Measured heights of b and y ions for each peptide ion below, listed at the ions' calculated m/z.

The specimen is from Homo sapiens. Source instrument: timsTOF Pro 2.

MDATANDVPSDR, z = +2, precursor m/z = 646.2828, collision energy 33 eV
247.075 9 b(2)
318.112 9 b(3)
377.178 9 y(3)
419.159 13 b(4)
474.231 100 y(4)
490.197 10 b(5)
573.299 29 y(5)
604.240 8 b(6)
688.326 25 y(6)
719.266 3 b(7)
802.369 17 y(7)
818.335 2 b(8)
873.406 17 y(8)
974.454 15 y(9)
1045.491 10 y(10)
1160.518 10 y(11)

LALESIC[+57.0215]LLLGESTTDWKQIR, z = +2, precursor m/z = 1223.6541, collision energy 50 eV
416.262 38 y(3)
427.255 100 b(4)
514.287 16 b(5)
544.357 46 y(4)
730.436 62 y(5)
900.486 43 b(8)
1013.570 19 b(9)
1134.590 16 y(9)
1263.633 16 y(10)
1320.654 33 y(11)

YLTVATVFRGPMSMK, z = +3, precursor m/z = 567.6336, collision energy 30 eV
277.155 55 b(2)
278.153 52 y(2)
365.185 65 y(3)
477.238 74 y(8)++
496.226 39 y(4)
526.773 47 y(9)++
577.296 42 y(10)++
603.338 17 b(11)++
612.815 39 y(11)++
650.300 32 y(6)
662.349 71 y(12)++
712.873 100 y(13)++
769.415 50 y(14)++
953.470 74 y(8)
1052.538 55 y(9)
1153.586 44 y(10)
1224.623 82 y(11)